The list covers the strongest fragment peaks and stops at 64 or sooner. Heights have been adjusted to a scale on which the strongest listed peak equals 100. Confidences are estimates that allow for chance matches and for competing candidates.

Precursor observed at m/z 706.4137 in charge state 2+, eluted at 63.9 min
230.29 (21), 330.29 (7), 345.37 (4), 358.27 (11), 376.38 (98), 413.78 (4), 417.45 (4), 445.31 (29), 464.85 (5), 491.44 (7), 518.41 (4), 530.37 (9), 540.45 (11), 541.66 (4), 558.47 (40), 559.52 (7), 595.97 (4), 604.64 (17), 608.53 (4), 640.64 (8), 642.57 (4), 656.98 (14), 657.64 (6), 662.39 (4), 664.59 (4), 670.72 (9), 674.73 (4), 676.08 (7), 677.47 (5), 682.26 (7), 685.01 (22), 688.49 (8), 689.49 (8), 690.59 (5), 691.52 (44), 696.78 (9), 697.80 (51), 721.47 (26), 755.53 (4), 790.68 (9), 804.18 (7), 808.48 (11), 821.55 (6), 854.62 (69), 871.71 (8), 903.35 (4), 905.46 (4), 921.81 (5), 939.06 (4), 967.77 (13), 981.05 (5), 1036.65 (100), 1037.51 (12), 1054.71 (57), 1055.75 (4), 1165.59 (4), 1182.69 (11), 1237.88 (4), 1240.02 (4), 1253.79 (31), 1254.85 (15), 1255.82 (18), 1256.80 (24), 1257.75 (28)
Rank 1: (+229.16)-QSIYSLDK(+229.16)
Confidence in the match: very strong, 99%
Other candidates: none
Mods: a TMT 6/10/11-plex tag on the N-terminus and a TMT 6/10/11-plex tag on K8 | Calculated mass: 1410.8124 Da | Mass error: +0.3 ppm | Backbone bonds with an ion: 7 of 7 | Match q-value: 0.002 | Protein match: Large ribosomal subunit protein mL62 (Mrpl58, Q8R035) | Organism: Mus musculus | Peptide ends: one end was not made by the enzyme | Stretches of unproven order: none
Marked peaks:
376.38: y1
491.44: y2
604.64: y3
691.52: y4
854.62: y5
967.77: y6
1054.71: y7
358.27: b1
445.31: b2
558.47: b3
721.47: b4
808.48: b5
1036.65: b7
540.45: b3-18
330.29: a1
417.45: a2
530.37: a3
697.80: p-18^2+
559.52: b3 M+1
1037.51: b7 M+1
1055.75: y7 M+1

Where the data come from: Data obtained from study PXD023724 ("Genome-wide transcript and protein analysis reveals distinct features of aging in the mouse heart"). Species sampled: Mus musculus. Conditions of this sample: strain: Diversity Outbred; material: heart; mixed in run: 10 mice of ages 6, 12 and 18 months, both sexes. The enzyme used for digestion was trypsin. The measurements used Orbitrap Fusion as the mass spectrometer and CID for fragmentation. Fragment tolerance: 0.5 m/z.